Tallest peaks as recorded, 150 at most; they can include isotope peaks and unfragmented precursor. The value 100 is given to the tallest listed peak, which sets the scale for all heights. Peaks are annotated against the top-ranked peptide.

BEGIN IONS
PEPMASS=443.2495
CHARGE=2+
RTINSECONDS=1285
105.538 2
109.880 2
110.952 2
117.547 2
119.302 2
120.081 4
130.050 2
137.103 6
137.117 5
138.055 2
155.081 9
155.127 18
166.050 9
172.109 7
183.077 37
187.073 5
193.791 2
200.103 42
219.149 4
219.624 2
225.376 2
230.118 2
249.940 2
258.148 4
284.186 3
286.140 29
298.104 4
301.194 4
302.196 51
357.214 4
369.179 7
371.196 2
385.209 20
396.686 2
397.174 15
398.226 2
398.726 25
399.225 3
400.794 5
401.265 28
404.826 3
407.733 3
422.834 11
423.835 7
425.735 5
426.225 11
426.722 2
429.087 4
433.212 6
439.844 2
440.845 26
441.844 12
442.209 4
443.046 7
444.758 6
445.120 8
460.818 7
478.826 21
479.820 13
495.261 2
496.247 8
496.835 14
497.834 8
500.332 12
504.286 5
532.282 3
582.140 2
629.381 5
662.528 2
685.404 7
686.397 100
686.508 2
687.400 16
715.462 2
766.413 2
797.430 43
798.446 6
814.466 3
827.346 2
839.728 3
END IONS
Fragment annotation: [(155.127, "y(1)"), (302.196, "y(2)"), (401.265, "y(3)"), (500.332, "y(4)"), (629.381, "y(5)"), (686.397, "y(6)"), (814.466, "y(7)"), (407.733, "y(7)++"), (200.103, "b(2)"), (137.117, "y(1)-H2O"), (284.186, "y(2)-H2O"), (797.430, "y(7)-NH3"), (398.726, "y(7)-H2O++"), (183.077, "b(2)-NH3"), (172.109, "a(2)"), (187.073, "int. GE"), (286.140, "int. GEV"), (385.209, "int. GEVV"), (120.081, "imm F"), (399.225, "y(7)-H2O++ M+1"), (687.400, "y(6) M+1"), (798.446, "y(7)-NH3 M+1")]
Putative peptide: AQGEVVFK(+8) (prob. 99%)
PTMs: a heavy SILAC label on K8; Formula: C34[13C]6H64N8[15N]2O12; Monoisotopic mass: 884.4847 Da; Mass error: -0.3 ppm; Share of listed intensity explained: 60%; From protein: Protein CreA (creA, P0AE93); Species: Escherichia coli; Residues the ladder does not order: none

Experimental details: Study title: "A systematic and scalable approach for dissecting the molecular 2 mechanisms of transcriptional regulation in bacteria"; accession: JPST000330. Taxonomy: Escherichia coli. Digested with trypsin. Spectra from LTQ Orbitrap Elite, fragmentation method HCD.